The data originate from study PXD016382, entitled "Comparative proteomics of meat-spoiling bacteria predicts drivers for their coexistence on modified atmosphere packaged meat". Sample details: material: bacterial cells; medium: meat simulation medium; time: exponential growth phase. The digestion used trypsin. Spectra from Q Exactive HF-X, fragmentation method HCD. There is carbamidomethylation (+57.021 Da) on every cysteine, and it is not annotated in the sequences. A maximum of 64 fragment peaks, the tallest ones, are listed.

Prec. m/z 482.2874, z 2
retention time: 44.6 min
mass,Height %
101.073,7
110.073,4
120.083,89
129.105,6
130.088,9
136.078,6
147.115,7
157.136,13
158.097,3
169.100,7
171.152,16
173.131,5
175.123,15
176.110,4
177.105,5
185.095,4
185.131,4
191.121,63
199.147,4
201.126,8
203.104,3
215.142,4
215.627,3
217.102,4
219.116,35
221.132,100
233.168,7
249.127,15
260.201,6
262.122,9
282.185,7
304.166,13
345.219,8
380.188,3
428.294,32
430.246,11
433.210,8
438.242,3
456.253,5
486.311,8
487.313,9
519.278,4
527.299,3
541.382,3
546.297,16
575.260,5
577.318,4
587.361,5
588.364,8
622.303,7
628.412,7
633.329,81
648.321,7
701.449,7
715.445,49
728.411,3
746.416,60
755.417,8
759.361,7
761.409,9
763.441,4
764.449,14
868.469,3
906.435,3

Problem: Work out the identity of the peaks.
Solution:
m/z 221.132: a2
m/z 120.083: immonium F
m/z 633.329: b6
m/z 715.445: y7
m/z 428.294: y4
m/z 249.127: b2
m/z 157.136: internal-AI-CO
m/z 130.088: y1-NH3
m/z 201.126: internal-SL
m/z 147.115: y1
m/z 169.100: internal-PA
m/z 628.412: y6
m/z 282.185: internal-LPA
m/z 129.105: y1-H2O
m/z 260.201: y2
m/z 173.131: internal-SL-CO
m/z 185.131: internal-AI
m/z 541.382: y5

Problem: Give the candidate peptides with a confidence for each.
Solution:
1. TFSSLPAIK: firm, 99%